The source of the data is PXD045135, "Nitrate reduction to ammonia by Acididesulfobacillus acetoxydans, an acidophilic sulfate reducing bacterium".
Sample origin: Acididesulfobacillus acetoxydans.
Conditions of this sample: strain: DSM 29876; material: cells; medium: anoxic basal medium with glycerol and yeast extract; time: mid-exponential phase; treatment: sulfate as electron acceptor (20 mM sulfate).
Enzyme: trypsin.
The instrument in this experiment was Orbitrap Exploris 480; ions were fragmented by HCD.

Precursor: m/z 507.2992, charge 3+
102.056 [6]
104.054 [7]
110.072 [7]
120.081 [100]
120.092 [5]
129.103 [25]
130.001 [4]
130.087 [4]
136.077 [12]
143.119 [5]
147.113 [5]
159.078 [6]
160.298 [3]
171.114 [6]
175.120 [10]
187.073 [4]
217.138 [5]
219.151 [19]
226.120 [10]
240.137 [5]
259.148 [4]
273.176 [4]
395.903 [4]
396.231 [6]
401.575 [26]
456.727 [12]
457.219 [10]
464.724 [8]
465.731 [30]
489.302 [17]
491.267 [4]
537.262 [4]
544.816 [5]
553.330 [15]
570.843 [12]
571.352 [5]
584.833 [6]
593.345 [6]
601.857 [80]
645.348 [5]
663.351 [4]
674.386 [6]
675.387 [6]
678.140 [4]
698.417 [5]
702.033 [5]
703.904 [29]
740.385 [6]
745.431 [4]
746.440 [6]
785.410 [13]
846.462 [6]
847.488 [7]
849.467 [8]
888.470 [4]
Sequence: LGFPQLTYGIRVR
Conf.: 99%
Calculated mass: 1518.8671 Da
Precursor error: +5.7 ppm
Intensity explained: 55%
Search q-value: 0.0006
From protein: Electron transfer flavoprotein small subunit (DEACI_2541, A0A8S0WZA0)
Location: 139-151
Organism: Acididesulfobacillus acetoxydans
Labelled peaks:
175.120: y1
489.302: y8++
553.330: y9++
601.857: y10++
401.575: y10+++
675.387: y11++
703.904: y12++
171.114: b2
746.440: y6-NH3
847.488: y7-NH3
544.816: y9-NH3++
593.345: y10-NH3++
143.119: a2
226.120: internal-PQ
120.081: imm. F
136.077: imm. Y